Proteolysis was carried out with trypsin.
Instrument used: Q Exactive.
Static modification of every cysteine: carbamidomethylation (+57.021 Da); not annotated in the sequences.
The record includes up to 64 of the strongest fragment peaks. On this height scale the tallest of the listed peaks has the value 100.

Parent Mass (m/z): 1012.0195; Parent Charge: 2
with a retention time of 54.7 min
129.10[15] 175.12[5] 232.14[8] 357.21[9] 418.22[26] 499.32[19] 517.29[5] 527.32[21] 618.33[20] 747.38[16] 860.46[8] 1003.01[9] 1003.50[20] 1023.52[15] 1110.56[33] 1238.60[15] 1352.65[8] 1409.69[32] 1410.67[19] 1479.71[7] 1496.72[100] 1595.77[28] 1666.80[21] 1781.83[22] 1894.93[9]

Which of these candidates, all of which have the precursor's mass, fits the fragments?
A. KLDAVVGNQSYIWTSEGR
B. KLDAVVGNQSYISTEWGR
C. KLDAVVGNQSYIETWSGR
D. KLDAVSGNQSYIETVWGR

D - KLDAVSGNQSYIETVWGR.

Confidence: 99%
Identified fragments: 1496.72 -> y13, 1110.56 -> y9, 1409.69 -> y12, 1595.77 -> y14, 418.22 -> y3, 1781.83 -> y16, 527.32 -> b5, 1666.80 -> y15, 1003.50 -> p-NH3^2+, 618.33 -> y5, 499.32 -> a5, 747.38 -> y6, 1238.60 -> y10, 1023.52 -> y8, 357.21 -> b3, 1894.93 -> y17, 1003.01 -> p-H2O^2+, 1352.65 -> y11, 860.46 -> y7, 232.14 -> y2, 1479.71 -> y13-NH3, 175.12 -> y1, 517.29 -> y4